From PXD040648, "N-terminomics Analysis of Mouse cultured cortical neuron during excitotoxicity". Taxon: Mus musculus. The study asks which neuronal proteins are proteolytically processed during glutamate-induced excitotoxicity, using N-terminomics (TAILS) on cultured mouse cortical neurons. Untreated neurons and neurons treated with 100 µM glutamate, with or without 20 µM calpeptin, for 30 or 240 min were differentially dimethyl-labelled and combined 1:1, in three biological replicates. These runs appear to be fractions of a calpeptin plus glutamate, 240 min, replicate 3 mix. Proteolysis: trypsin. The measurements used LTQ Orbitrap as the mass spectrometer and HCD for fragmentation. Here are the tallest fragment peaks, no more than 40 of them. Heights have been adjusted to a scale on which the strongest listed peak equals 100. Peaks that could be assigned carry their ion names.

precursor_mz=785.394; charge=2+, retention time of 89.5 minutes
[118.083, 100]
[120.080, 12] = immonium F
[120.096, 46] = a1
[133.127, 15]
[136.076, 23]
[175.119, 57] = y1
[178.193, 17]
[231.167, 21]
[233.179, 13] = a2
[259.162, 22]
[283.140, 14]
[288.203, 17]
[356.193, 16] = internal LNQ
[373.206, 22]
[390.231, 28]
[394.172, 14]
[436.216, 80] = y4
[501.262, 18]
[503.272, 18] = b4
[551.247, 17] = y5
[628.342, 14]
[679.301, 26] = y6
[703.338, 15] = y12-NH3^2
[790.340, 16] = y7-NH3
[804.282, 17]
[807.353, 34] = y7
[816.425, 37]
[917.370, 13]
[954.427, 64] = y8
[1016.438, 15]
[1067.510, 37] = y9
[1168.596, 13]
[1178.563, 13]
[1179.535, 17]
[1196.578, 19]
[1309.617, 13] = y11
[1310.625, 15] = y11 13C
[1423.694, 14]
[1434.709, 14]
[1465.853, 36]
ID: [Dimethyl:2H(4)]-DLNQLFQQDSSSR (prob. 90%)
Mods: a deuterated dimethyl label on the N-terminus
Chemical formula: C65H100[2H]4N20O25
Cleavages seen: 8 of 12
Protein: ELKS/Rab6-interacting/CAST family member 1 (Erc1, Q99MI1)
Stretches of unproven order: D1-L2, N3-Q4